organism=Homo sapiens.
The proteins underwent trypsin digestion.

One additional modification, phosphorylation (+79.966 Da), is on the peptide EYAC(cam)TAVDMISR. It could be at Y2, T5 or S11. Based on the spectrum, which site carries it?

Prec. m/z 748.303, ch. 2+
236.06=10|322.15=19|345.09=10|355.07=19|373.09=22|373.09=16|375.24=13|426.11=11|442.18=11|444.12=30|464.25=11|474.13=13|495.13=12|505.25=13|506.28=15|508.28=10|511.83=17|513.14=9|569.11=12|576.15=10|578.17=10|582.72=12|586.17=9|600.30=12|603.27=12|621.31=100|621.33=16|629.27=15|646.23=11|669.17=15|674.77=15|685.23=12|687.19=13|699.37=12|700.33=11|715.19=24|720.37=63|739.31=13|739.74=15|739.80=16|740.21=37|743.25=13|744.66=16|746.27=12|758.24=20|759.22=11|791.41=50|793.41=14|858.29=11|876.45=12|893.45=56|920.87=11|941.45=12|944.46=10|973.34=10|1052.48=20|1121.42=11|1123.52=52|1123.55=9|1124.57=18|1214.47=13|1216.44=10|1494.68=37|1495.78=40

Modified at Y2: EY(ph)AC(cam)TAVDMISR. Putting the modification on Y2 matches b2 at 373.09, b3 at 444.12 and y10 at 1123.52; putting it on T5 does not. The site that agrees with y5 at 621.31, y6 at 720.37 and y10 at 1123.52 is Y2 and not S11.

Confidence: very strong, 99%
Annotated peaks:
* 375.24 = y3
* 506.28 = y4
* 621.31 = y5
* 720.37 = y6
* 791.41 = y7
* 1052.48 = y9
* 1123.52 = y10
* 373.09 = b2
* 444.12 = b3
* 674.77 = y11-H2O^2+
* 355.07 = b2-H2O
* 426.11 = b3-H2O
* 687.19 = b5-H2O
* 1216.44 = b10-H2O
* 345.09 = a2
* 739.31 = parent-H2O^2+
* 739.80 = parent-NH3^2+
* 576.15 = int Y(ph)AC(cam)T